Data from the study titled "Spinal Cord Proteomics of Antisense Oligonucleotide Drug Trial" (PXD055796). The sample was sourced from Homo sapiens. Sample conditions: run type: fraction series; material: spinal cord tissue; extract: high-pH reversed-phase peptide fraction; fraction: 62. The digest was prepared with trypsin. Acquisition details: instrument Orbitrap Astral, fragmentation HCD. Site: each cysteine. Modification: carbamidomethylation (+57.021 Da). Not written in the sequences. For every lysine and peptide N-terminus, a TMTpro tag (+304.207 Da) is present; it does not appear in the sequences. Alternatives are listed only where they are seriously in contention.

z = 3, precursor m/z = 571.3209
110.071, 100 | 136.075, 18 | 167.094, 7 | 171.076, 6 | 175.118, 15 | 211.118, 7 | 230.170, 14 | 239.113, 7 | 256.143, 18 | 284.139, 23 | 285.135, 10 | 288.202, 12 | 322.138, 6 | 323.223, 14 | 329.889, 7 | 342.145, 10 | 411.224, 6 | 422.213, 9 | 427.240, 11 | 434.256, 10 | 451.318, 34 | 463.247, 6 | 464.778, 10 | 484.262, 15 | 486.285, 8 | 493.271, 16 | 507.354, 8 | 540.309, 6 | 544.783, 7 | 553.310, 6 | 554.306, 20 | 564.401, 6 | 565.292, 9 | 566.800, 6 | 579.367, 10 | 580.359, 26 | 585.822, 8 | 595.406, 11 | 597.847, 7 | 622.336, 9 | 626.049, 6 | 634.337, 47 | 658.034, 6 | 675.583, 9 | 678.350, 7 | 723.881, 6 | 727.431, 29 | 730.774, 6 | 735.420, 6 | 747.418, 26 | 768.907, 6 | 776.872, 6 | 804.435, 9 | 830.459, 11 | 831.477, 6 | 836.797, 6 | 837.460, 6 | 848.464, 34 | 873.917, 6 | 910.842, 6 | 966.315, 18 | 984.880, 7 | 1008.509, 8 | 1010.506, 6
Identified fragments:
y1	451.318
y2	580.359
y3	727.431
b1	434.256
b3	634.337
b4	747.418
b5	848.464
b6²⁺	493.271
b7²⁺	566.800
b5-H2O	830.459
b6-H2O²⁺	484.262
internal TH-CO	211.118
internal TH	239.113
internal HF	285.135
Imm-H	110.071
ID: EEAITHFEK, 99%
PTMs: only the fixed ones; Molecular formula: C65[13C]14H124N14[15N]4O23; Mass error: -1.7 ppm; Protein match: E3 ubiquitin-protein ligase TRIM36 (TRIM36, Q9NQ86); Protein positions: 297-305; Taxon: Homo sapiens; Observed mass: 1710.941 Da; Order not shown by the fragments: E2-A3